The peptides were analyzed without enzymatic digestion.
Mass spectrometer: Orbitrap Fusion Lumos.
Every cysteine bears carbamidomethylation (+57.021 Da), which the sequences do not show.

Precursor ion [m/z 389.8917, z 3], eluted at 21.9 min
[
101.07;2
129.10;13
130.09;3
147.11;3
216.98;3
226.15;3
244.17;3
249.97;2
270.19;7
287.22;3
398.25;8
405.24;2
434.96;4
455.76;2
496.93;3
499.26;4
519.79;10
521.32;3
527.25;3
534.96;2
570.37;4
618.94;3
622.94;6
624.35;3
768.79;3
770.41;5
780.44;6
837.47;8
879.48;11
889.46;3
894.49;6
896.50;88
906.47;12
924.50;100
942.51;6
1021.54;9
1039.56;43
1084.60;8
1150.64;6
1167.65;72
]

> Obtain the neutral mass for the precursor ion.
1166.653 Da, found by subtracting 1.00728 from the m/z and multiplying the difference by 3.

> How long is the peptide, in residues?
Length: 10 residues.

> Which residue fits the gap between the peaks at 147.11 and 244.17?
Spacing 97.06 -> proline (P), residue mass 97.05.

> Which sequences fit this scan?
RLQPERGSPK
Estimated confidence: high

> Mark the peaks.
| m/z | ion |
|---|---|
| 101.07 | Q immonium |
| 129.10 | y1-H2O |
| 130.09 | y1-NH3 |
| 147.11 | y1 |
| 226.15 | y2-H2O |
| 244.17 | y2 |
| 270.19 | b2 |
| 398.25 | b3 |
| 527.25 | int(PERGS) |
| 624.35 | b5 |
| 770.41 | y7 |
| 780.44 | b6 |
| 837.47 | b7 |
| 896.50 | a8 |
| 924.50 | b8 |
| 1021.54 | b9 |
| 1167.65 | prec |

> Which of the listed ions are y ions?
y1, y2 and y7.

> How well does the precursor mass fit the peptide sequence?
The calculated value is m/z 389.8913, and the resulting error is +1.1 ppm.

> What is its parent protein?
Apoptotic chromatin condensation inducer in the nucleus (ACIN1, Q9UKV3), residues 722 to 731.